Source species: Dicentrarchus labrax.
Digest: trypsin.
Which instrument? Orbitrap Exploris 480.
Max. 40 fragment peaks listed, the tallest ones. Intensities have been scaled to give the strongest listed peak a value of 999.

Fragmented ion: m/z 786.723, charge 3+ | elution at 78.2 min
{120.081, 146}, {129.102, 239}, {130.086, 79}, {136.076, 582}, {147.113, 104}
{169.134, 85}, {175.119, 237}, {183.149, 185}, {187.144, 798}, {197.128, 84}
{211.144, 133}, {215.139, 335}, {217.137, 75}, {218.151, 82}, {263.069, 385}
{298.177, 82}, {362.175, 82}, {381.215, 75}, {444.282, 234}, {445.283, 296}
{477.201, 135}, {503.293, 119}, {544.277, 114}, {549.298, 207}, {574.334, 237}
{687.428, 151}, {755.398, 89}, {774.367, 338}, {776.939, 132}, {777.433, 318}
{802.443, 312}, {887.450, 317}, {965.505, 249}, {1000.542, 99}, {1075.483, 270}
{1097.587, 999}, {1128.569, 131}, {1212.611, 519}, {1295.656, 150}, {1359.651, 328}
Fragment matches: 175.119 y1 | 503.293 y4 | 574.334 y5 | 802.443 y7 | 965.505 y8 | 1128.569 y9 | 136.076 immonium Y
Assignment: EKLIVDAGSDN(+0.98)SYYDLAQSLR 0.45; EKLIVDAGSDNSYYDLAQSLR selected as M+1 0.35; other 0.20